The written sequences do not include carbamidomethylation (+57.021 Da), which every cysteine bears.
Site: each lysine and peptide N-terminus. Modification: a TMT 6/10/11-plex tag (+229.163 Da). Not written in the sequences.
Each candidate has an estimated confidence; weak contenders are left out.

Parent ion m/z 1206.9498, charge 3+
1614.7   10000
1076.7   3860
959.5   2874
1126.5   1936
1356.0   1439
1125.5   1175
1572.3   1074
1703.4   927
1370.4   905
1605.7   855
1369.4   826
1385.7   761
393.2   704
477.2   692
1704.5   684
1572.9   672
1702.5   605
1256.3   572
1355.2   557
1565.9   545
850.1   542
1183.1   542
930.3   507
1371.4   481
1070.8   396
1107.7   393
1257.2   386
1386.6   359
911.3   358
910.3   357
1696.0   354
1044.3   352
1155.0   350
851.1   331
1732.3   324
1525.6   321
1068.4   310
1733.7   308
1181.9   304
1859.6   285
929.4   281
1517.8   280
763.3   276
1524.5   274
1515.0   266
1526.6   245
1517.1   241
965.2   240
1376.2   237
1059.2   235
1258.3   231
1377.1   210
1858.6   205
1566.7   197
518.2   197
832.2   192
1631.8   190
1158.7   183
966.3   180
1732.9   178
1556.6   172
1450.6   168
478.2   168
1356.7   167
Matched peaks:
477.2 → y2
478.2 → y2 iso1
850.1 → y5
851.1 → y5 iso1
910.3 → b6
959.5 → b16²⁺
965.2 → y6
966.3 → y6 iso1
1076.7 → y28³⁺
1125.5 → b19²⁺
1181.9 → b20²⁺
1256.3 → y9
1257.2 → y9 iso1
1355.2 → y23²⁺
1369.4 → y10
1605.7 → y28-NH3²⁺
1702.5 → y13
Putative IDs:
* YPPPLIPPRGEVNAADAFDIGSFDEEDTK [0.90]
Calculated monoisotopic mass: 3617.8295 Da
Error: -0.5 ppm
Intensity explained: 33%
Bonds covered: 8 of 28

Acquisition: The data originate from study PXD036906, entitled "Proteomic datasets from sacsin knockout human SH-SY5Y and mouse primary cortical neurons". Organism of origin: Mus musculus. Proteins were proteolysed with trypsin. The fragmentation method was CID. Fragment m/z values are accurate only to about 0.5.